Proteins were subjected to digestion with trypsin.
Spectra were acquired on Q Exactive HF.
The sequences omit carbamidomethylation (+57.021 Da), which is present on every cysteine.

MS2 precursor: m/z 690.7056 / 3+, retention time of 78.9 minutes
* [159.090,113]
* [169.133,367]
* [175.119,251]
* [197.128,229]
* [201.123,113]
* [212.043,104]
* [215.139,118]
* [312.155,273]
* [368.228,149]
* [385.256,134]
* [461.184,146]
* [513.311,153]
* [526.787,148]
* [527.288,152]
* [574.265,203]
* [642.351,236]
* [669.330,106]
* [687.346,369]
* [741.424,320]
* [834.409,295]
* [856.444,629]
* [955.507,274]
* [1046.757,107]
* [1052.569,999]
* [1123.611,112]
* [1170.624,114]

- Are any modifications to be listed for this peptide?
  Yes. To report: oxidation on M3.

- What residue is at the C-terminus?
  That is arginine (R).

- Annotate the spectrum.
  169.133 -> internal PV-CO; 175.119 -> y1; 197.128 -> internal PV; 312.155 -> internal PVD; 368.228 -> y3-NH3; 385.256 -> y3; 513.311 -> y4; 526.787 -> y9++; 527.288 -> y9++ iso1; 574.265 -> b6; 642.351 -> y5; 669.330 -> b7-H2O; 687.346 -> b7; 741.424 -> y6; 834.409 -> b8; 856.444 -> y7; 955.507 -> y8; 1052.569 -> y9; 1123.611 -> y10

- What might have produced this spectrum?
  IAM[Oxidation]GGQLFLAPVDVEQPLR [secure]

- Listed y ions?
  y1, y3, y4, y5, y6, y7, y8, y9 and y10.

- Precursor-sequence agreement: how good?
  The expected m/z is 690.7066, making the error -1.4 ppm.

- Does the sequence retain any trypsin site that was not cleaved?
  It has none.

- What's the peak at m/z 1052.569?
  The ion at m/z 1052.569 is y9, corresponding to the last 9 residues (PVDVEQPLR), charge 1+.